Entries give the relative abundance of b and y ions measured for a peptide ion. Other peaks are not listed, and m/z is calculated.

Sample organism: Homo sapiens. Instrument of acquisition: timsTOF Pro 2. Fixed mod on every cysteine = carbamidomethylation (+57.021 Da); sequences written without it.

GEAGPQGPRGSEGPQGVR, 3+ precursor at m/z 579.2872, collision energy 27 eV
258.108,0.18 b3
331.209,0.10 y3
540.241,0.16 b6
556.320,0.03 y5
570.299,0.09 y11^2+
598.810,0.16 y12^2+
613.342,0.14 y6
662.839,0.17 y13^2+
711.366,0.30 y14^2+
739.877,1.00 y15^2+
742.384,0.13 y7
775.395,0.48 y16^2+
829.416,0.15 y8
886.438,0.17 y9
1180.534,0.12 b13

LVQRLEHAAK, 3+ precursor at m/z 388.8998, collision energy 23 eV
426.246,0.17 y4
438.756,0.54 b7^2+
476.770,1.00 y8^2+
497.319,0.44 b4
509.793,0.47 b9^2+
526.304,0.64 y9^2+
555.289,0.36 y5
610.404,0.21 b5
668.373,0.30 y6
739.446,0.33 b6

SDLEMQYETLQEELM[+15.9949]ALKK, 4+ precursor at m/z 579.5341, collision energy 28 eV
316.150,0.66 b3
388.292,0.62 y3
445.193,1.00 b4
576.233,0.54 b5
660.366,0.70 y11^2+
704.292,0.48 b6
719.448,0.09 y6
724.887,0.66 y12^2+
806.419,0.53 y13^2+
848.491,0.62 y7
1105.592,0.47 y9

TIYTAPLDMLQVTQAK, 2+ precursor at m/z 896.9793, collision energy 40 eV
447.256,0.88 y4
479.250,0.59 b4
674.383,0.69 y6
787.467,1.00 y7
1243.672,0.41 y11
1314.709,0.48 y12